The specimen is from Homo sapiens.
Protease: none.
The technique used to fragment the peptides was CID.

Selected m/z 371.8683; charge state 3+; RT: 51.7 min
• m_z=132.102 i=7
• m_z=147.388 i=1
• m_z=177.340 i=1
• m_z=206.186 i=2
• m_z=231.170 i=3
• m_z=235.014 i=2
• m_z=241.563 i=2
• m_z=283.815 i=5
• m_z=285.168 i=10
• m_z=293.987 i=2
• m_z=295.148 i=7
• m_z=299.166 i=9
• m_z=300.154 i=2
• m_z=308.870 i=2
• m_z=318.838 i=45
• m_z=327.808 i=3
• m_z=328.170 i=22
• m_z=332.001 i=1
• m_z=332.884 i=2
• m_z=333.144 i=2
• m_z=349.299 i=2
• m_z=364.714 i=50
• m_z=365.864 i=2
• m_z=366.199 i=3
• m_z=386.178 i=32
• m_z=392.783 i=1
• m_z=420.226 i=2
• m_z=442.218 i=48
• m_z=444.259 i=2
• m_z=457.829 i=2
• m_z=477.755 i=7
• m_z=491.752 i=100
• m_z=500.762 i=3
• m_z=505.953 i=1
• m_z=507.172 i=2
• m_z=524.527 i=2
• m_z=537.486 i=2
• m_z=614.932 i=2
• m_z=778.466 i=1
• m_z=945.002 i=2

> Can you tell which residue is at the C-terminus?
L/I = leucine or isoleucine.

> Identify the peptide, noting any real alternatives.
NRDGRHFVL, confident

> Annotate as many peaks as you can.
ion	m/z
y1	132.102
y2	231.170
b5(2+)	300.154
y6(2+)	364.714
p-H2O(3+)	365.864
p-H2O(3+) iso1	366.199
b3	386.178
b7(2+)	442.218
b8(2+)	491.752

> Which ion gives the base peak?
Peak at m/z 491.752, assigned b8(2+): the first 8 residues (NRDGRHFV), charge 2+.

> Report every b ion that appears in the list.
b3, b5, b7 and b8.